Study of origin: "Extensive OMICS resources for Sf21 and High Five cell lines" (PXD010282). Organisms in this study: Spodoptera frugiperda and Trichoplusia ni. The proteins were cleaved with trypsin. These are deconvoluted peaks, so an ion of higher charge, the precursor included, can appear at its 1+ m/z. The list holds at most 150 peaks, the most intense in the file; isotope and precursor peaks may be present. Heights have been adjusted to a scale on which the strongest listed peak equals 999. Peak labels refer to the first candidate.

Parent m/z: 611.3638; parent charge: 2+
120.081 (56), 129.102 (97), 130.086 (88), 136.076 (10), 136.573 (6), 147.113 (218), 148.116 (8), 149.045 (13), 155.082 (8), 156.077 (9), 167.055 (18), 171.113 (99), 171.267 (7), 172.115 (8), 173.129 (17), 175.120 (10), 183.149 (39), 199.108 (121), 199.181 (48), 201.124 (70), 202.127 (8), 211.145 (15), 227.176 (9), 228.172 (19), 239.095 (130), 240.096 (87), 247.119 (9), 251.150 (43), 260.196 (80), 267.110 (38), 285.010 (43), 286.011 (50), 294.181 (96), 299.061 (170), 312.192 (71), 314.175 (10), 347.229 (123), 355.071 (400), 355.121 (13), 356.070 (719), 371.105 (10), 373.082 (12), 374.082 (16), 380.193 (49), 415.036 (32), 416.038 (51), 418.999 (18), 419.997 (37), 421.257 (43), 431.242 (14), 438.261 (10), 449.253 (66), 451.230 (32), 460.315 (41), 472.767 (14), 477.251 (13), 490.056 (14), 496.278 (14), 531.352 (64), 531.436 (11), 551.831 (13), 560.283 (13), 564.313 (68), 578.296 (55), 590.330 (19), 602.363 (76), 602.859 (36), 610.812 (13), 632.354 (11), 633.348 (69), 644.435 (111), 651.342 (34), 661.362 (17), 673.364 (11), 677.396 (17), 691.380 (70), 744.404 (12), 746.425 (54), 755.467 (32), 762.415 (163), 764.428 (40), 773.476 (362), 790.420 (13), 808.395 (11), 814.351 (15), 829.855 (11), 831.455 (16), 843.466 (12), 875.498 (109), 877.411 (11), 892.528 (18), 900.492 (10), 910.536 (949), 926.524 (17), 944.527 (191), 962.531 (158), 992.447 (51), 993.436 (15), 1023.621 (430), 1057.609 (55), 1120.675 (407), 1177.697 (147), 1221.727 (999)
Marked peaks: 1221.727 -> parent, 910.536 -> y8, 1023.621 -> y9, 1120.675 -> y10, 773.476 -> y7, 147.113 -> y1, 944.527 -> b9-18, 762.415 -> b7, 962.531 -> b9, 347.229 -> y3, 199.108 -> b2, 644.435 -> y6, 875.498 -> b8, 171.113 -> a2, 129.102 -> y1-18, 294.181 -> b3-18, 130.086 -> y1-17, 260.196 -> y2, 602.363 -> parent-18^2, 312.192 -> b3, 691.380 -> b6, 201.124 -> int(LS), 449.253 -> b4, 531.352 -> y5, 1057.609 -> b10-18, 578.296 -> b5, 380.193 -> int(LHE), 421.257 -> a4, 251.150 -> int(LH), 460.315 -> y4, 183.149 -> int(PL-28), 267.110 -> int(HE), 602.859 -> parent-18^2 isotope, 755.467 -> y7-18, 451.230 -> int(HELA), 590.330 -> int(PLHEL), 892.528 -> y8-18, 173.129 -> int(LS-28), 211.145 -> int(PL), 472.767 -> b9-18^2, 431.242 -> b4-18, 551.831 -> y10-18^2, 560.283 -> b5-18, 744.404 -> b7-18, 673.364 -> b6-18, 148.116 -> y1 isotope, 202.127 -> int(LS) isotope, 172.115 -> a2 isotope
Peptide call: TPLHELALSIK (confident, 99%)
PTMs: none
Molecular formula: C56H96N14O16
Calculated monoisotopic mass: 1220.7129 Da
Precursor error: +0.1 ppm
Matched intensity: 68%
Bonds covered: 10 of 10
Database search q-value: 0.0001
Observed mass: 1220.713 Da
Order not shown by the fragments: none